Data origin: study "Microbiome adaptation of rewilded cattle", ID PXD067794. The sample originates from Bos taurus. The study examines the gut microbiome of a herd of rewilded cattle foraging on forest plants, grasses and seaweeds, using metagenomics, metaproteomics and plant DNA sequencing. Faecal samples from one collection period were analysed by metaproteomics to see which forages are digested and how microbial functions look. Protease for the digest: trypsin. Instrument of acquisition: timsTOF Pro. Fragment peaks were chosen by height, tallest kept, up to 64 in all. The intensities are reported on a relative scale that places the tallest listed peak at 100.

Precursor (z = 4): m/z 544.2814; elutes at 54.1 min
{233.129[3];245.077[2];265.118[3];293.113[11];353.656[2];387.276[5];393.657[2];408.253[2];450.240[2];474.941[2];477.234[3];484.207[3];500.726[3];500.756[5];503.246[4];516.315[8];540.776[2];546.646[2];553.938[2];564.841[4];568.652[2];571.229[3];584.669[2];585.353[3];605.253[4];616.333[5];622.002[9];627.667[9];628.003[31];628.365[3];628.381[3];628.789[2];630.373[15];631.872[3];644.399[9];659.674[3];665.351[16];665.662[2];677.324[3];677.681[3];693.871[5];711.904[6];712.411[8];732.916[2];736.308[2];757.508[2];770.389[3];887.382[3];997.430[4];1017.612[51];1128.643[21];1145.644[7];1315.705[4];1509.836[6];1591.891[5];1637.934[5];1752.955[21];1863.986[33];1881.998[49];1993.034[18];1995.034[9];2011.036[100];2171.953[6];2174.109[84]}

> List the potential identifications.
{"YEEDKSYLEPYLKEVIR": "99%"}

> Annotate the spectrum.
| m/z | ion |
|---|---|
| 387.276 | y(3)+ |
| 516.315 | y(4)+ |
| 644.399 | y(5)+ |
| 1017.612 | y(8)+ |
| 630.373 | y(10)++ |
| 711.904 | y(11)++ |
| 474.941 | y(11)+++ |
| 1509.836 | y(12)+ |
| 1637.934 | y(13)+ |
| 546.646 | y(13)+++ |
| 1752.955 | y(14)+ |
| 1881.998 | y(15)+ |
| 628.003 | y(15)+++ |
| 2011.036 | y(16)+ |
| 293.113 | b(2)+ |
| 1128.643 | y(9)-H2O+ |
| 1863.986 | y(15)-H2O+ |
| 1993.034 | y(16)-H2O+ |
| 265.118 | a(2)+ |
| 2174.109 | precursor+ |
| 245.077 | int(ED) |
| 712.411 | y(11)++ isotope |